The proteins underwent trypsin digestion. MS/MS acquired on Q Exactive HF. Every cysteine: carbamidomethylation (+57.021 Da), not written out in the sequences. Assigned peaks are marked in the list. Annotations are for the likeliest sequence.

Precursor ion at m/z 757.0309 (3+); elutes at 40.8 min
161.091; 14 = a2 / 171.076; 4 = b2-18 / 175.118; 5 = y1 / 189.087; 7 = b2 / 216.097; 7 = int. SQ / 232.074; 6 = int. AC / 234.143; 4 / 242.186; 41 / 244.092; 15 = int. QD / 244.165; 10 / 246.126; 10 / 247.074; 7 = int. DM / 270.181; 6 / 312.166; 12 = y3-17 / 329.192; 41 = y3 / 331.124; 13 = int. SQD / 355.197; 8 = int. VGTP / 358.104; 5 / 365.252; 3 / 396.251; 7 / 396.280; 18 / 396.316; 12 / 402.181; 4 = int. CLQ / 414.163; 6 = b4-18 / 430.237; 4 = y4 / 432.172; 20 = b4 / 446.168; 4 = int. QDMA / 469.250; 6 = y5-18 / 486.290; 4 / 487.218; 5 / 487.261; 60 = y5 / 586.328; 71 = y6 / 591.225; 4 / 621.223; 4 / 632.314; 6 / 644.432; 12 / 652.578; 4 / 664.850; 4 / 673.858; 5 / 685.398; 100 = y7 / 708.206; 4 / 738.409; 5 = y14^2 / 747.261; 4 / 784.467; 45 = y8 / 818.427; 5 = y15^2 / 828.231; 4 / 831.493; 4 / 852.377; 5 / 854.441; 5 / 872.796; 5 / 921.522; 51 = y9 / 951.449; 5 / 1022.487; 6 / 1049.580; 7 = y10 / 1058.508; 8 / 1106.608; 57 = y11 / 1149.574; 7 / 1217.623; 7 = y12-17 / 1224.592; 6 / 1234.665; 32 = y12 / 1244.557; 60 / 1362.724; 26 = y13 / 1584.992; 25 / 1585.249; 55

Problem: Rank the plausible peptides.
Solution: TSQDMACLQQGQHVVVGTPGR
Est. probability: 99%
Alternatives: n/a